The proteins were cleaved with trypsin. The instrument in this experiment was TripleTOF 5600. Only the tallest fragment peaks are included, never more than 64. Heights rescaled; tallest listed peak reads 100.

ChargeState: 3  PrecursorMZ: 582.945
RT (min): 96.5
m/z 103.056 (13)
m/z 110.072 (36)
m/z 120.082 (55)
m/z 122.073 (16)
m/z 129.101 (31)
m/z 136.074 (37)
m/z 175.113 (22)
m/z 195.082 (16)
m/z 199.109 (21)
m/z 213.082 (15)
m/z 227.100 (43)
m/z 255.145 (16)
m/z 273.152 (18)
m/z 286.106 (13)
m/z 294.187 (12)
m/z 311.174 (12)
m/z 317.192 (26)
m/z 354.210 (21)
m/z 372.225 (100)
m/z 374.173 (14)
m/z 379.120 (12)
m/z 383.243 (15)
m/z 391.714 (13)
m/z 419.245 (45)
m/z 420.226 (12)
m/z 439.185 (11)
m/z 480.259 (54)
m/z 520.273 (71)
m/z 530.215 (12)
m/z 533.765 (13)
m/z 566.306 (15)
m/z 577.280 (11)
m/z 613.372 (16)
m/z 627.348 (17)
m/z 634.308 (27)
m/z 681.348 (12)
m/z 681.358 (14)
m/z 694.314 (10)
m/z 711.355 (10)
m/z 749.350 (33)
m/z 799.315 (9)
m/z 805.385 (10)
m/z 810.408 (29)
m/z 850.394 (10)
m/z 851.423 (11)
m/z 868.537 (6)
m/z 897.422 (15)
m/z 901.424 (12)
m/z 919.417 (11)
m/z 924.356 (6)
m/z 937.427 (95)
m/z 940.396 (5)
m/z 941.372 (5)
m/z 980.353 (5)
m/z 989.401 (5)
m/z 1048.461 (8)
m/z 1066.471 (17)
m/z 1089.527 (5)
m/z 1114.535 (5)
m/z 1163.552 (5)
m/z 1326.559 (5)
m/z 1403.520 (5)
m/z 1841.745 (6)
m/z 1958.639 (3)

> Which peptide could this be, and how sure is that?
  SGKVPDPESTDNPEFK | confident, 99%

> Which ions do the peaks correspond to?
ion	m/z
imm. F	120.082
y1-H2O	129.101
b3-H2O	255.145
b3	273.152
y2	294.187
b4-H2O	354.210
b4	372.225
internal PEF	374.173
internal PDPE	439.185
y4	520.273
p-NH3(3+)	577.280
y5	634.308
b7	681.358
y6	749.350
b8	810.408
y7	850.394
b9	897.422
y8-H2O	919.417
y8	937.427
y9-H2O	1048.461
y9	1066.471

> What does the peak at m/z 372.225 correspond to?
The peak at m/z 372.225 comes from b4, that is, the first 4 residues (SGKV), charge 1+.

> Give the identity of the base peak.
The m/z 372.225 peak is b4, meaning the first 4 residues (SGKV), charge 1+.

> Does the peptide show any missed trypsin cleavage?
The count is 1, after K3.